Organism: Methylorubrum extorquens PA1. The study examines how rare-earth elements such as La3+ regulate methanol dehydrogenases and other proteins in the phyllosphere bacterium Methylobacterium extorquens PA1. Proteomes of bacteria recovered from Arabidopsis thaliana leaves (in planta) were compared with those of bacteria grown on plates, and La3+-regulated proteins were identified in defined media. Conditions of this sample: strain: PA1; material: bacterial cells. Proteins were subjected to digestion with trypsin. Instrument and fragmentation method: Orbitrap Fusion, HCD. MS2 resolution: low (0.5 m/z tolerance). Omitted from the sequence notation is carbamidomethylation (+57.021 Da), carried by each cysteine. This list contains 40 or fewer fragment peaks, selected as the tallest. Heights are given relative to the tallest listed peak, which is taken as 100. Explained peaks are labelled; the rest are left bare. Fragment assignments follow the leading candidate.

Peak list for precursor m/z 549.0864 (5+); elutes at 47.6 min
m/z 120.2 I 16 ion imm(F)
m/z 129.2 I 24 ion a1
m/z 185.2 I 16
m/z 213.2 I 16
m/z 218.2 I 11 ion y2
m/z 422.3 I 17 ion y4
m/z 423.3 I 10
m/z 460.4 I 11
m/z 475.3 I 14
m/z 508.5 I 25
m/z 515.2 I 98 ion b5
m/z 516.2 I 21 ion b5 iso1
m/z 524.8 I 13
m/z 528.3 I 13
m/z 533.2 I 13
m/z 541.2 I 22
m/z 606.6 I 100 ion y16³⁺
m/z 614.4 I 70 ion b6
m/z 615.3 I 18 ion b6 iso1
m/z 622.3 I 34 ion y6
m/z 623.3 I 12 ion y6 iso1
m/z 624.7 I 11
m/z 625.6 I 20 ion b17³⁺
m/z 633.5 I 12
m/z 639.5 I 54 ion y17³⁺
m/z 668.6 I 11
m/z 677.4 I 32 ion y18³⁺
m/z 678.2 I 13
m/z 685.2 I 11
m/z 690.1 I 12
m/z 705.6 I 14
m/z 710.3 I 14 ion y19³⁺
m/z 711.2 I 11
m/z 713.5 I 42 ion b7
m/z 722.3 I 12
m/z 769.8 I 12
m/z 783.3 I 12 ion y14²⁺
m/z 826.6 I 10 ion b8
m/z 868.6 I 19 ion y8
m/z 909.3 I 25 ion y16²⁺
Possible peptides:
1) RGDADVVLVHDRPAEDKFVAEGFAK - 0.90
Precursor error: +0.9 ppm
Matched intensity: 71%
Neutral mass: 2740.396 Da
Residues the ladder does not order: R1-D5, H10-D11, R12-K17, F18-V19, A20-E21, G22-F23, A24-K25